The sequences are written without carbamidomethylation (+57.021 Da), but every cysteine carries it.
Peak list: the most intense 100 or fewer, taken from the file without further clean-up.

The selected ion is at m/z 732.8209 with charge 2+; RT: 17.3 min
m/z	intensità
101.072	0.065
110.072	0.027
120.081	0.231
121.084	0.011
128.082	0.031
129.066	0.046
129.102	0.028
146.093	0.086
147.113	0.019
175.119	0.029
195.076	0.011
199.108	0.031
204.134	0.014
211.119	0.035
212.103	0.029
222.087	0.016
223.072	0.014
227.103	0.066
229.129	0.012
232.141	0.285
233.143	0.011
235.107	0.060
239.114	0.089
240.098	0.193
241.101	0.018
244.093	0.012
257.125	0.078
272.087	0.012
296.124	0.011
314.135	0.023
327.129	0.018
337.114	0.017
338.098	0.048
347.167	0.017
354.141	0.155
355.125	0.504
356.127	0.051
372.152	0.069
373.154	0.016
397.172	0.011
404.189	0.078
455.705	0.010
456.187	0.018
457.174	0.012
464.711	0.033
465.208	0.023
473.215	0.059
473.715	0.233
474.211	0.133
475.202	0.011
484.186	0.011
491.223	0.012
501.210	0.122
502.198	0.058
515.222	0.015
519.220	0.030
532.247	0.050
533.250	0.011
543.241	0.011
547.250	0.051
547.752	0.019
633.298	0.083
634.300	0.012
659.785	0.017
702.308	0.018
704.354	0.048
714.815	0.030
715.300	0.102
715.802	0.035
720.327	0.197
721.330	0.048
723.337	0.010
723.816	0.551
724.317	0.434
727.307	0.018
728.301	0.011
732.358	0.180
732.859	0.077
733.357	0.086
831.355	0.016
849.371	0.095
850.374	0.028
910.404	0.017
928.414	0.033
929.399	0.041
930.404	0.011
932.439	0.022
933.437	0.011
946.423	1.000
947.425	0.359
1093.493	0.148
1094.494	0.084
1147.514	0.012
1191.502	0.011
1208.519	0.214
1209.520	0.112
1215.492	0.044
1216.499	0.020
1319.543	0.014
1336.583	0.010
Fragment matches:
mz,ion
175.119,y(1) +R
232.141,y(2) +G
347.167,y(3) +D
404.189,y(4) +G
532.247,y(5) +Q
633.298,y(6) +T
720.327,y(7) +S
849.371,y(8) +E
946.423,y(9) +P
473.715,y(9) 2+
1093.493,y(10) +F
547.250,y(10) 2+
1208.519,y(11) +D
1336.583,y(12) +Q
257.125,b(2) +QQ
372.152,b(3) +D
519.220,b(4) +F
515.222,y(5)-NH3
831.355,y(8)-H2O
928.414,y(9)-H2O
929.399,y(9)-NH3
464.711,y(9)-H2O 2+
1191.502,y(11)-NH3
1319.543,y(12)-NH3
659.785,y(12)-H2O 2+
239.114,b(2)-H2O
240.098,b(2)-NH3
354.141,b(3)-H2O
355.125,b(3)-NH3
501.210,b(4)-H2O
502.198,b(4)-NH3
727.307,b(6)-H2O
1215.492,b(11)-H2O
101.072,a(1)
229.129,a(2)
491.223,a(4)
723.816,parent-H2O 2+
199.108,int. PE-CO
227.103,int. PE
244.093,int. QD
296.124,int. PES-H2O
314.135,int. PES
543.241,int. PESTQ
120.081,immonium F
121.084,immonium F isotope
233.143,y(2) isotope
241.101,b(2)-NH3 isotope
356.127,b(3)-NH3 isotope
373.154,b(3) isotope
465.208,y(9)-H2O 2+ isotope
474.211,y(9) 2+ isotope
533.250,y(5) isotope
547.752,y(10) 2+ isotope
634.300,y(6) isotope
721.330,y(7) isotope
724.317,parent-H2O 2+ isotope
728.301,b(6)-H2O isotope
850.374,y(8) isotope
930.404,y(9)-NH3 isotope
947.425,y(9) isotope
1094.494,y(10) isotope
1209.520,y(11) isotope
1216.499,b(11)-H2O isotope
Assignment: QQDFPESTQGDGR
Confidence: confident, 99%
Calculated monoisotopic mass: 1463.6277 Da; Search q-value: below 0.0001; Protein match: Alpha,alpha-phosphotrehalase (treC, A0A6L9JQR8); Taxon: Photorhabdus laumondii; Precursor neutral mass: 1463.627 Da; Stretches of unproven order: none

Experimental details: The sample under study is from Photorhabdus laumondii. Enzyme: trypsin. Spectra were acquired on Q Exactive.